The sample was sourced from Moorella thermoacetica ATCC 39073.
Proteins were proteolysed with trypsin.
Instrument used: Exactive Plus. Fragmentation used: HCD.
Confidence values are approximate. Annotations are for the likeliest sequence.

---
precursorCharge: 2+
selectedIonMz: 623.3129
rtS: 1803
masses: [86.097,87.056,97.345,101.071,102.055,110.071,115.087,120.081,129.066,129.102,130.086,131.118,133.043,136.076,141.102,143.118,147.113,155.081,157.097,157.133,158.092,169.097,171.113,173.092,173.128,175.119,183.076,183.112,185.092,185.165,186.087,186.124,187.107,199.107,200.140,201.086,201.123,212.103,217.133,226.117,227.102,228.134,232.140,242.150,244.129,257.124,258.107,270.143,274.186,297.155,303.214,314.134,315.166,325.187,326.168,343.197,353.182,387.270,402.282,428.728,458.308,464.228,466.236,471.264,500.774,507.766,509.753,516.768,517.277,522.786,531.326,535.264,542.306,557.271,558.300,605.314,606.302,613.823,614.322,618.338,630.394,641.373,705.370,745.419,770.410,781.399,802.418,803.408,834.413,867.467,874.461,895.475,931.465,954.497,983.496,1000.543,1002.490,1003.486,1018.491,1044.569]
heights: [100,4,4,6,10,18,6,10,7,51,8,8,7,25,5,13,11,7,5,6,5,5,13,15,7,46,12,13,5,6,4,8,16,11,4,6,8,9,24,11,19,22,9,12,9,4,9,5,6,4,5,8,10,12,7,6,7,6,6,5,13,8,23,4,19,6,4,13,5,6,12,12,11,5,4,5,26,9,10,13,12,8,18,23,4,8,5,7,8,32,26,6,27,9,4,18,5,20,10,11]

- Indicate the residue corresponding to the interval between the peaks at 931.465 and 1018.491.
  The difference is 87.026, which corresponds to serine (S), residue mass 87.032.

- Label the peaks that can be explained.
  175.119 y1, 464.228 y4, 535.264 y5, 606.302 y6, 705.370 y7, 834.413 y8, 931.465 y9, 466.236 y9^2, 1018.491 y10, 509.753 y10^2, 129.066 b2, 228.134 b3, 315.166 b4, 158.092 y1-NH3, 471.264 y5-CH4SO, 542.306 y6-CH4SO, 641.373 y7-CH4SO, 770.410 y8-CH4SO, 867.467 y9-CH4SO, 954.497 y10-CH4SO, 297.155 b4-H2O, 101.071 a2, 200.140 a3, 242.150 internal VAA, 314.134 internal SPE, 326.168 internal PEV, 102.055 immonium E

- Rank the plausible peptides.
    GAVSPEVAAAM(+15.99)AR (prob. 0.90)